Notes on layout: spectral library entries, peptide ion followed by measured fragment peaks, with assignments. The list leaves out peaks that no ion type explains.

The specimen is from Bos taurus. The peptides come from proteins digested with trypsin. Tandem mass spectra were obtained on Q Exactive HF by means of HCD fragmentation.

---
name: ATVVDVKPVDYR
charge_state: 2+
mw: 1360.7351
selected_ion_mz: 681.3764
ms2:
  136.076: 22  # immonium Y
  158.092: 24  # y1-NH3+
  175.119: 91  # y1+
  254.150: 59  # b3-H2O+
  338.182: 100  # y2+
  649.328: 65  # y5+
  777.422: 37  # y6+
  876.495: 33  # y7+
  991.518: 54  # y8+
  1090.584: 36  # y9+
Chance of being right: 99%

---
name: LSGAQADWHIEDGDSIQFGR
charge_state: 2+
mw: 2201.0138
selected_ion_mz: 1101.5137
ms2:
  175.119: 15  # y1+
  232.140: 14  # y2+
  379.210: 13  # y3+
  507.268: 17  # y4+
  643.303: 20  # b7+
  687.324: 16  # y12++
  707.380: 56  # y6+
  780.362: 19  # y13++
  829.379: 14  # b8+
  873.392: 11  # y15++
  879.431: 73  # y8+
  928.910: 13  # y16-NH3++
  938.447: 21  # a9+
  966.439: 48  # b9+
  994.451: 41  # y9+
  1001.448: 21  # y18++
  1044.978: 13  # y19++
  1079.521: 28  # b10+
  1092.512: 28  # precursor-H2O++
  1092.999: 34  # precursor-NH3++
  1123.497: 100  # y10+
  1208.564: 15  # b11+
  1236.583: 85  # y11+
  1323.601: 20  # b12+
  1373.640: 95  # y12+
  1495.636: 14  # b14+
  1559.717: 47  # y13+
  1674.748: 26  # y14+
  1745.783: 23  # y15+
Chance of being right: 99%